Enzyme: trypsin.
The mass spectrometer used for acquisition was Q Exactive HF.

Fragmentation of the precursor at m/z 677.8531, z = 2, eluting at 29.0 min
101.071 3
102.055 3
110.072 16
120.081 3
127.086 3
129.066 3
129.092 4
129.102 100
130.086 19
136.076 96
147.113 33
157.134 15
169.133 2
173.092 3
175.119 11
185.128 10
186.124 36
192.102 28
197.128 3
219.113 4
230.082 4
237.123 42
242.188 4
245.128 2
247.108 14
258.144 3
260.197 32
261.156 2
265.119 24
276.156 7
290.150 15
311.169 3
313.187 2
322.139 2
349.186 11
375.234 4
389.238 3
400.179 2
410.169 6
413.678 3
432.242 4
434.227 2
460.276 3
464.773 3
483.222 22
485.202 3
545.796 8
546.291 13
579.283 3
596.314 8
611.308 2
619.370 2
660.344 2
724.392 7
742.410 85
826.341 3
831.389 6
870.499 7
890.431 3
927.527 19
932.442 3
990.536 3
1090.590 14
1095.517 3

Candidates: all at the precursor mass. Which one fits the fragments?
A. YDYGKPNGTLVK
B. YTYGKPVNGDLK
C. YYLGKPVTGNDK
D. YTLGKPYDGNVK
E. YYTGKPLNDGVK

B fits best.

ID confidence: secure, 99%
Peak annotations: 129.102 y1-H2O | 130.086 y1-NH3 | 136.076 Imm-Y | 147.113 y1 | 169.133 internal-PV-CO | 186.124 internal-GK | 197.128 internal-PV | 237.123 a2 | 242.188 y2-H2O | 247.108 b2-H2O | 260.197 y2 | 265.119 b2 | 311.169 internal-PVN | 322.139 internal-TYG | 349.186 internal-YGK | 400.179 a3 | 410.169 b3-H2O | 432.242 y4 | 483.222 internal-PVNGD | 485.202 b4 | 545.796 y10 2+ | 546.291 y5 | 596.314 y11 2+ | 724.392 y7-H2O | 742.410 y7 | 870.499 y8 | 927.527 y9 | 1090.590 y10 | 1095.517 b10